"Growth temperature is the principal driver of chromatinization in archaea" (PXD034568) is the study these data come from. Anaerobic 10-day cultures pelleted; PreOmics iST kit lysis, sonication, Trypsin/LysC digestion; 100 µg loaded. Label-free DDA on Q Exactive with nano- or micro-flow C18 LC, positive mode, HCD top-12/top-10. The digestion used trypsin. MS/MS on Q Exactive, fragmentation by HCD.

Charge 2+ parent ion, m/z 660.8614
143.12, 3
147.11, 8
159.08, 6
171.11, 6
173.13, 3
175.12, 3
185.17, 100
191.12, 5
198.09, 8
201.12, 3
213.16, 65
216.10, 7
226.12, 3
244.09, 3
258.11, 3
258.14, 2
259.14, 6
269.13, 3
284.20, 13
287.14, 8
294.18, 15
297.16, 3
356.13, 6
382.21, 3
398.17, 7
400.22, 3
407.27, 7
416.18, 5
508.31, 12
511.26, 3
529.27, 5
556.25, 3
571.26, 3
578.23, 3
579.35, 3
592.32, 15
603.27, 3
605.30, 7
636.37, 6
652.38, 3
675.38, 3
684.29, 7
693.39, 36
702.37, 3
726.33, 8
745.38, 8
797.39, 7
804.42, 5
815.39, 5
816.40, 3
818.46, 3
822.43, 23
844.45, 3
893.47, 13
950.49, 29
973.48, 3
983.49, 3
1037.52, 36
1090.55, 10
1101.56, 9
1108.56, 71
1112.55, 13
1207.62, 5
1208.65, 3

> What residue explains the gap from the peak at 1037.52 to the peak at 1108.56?
A residue mass of 71.04, that of alanine (A), matches the observed gap of 71.04.

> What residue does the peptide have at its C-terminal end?
Lysine [K].

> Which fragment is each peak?
147.11 y1 +K, 294.18 y2 +F, 407.27 y3 +L, 508.31 y4 +T, 579.35 y5 +A, 636.37 y6 +G, 693.39 y7 +G, 822.43 y8 +E, 893.47 y9 +A, 950.49 y10 +G, 1037.52 y11 +S, 1108.56 y12 +A, 1207.62 y13 +V, 213.16 b2 +IV, 284.20 b3 +A, 675.38 y7-H2O, 804.42 y8-H2O, 1090.55 y12-H2O, 185.17 a2, 143.12 internal VA-CO, 159.08 internal AS, 171.11 internal VA, 198.09 internal ASG-H2O, 216.10 internal ASG, 244.09 internal EGG, 258.11 internal GAE, 258.14 internal VAS, 287.14 internal ASGA

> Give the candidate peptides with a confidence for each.
1. IVASGAEGGATLFK 0.99

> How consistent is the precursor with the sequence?
The calculated value is m/z 660.8615, and the resulting error is -0.2 ppm.

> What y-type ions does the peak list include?
y1, y2, y3, y4, y5, y6, y7, y8, y9, y10, y11, y12 and y13.

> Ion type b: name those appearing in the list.
b2 and b3.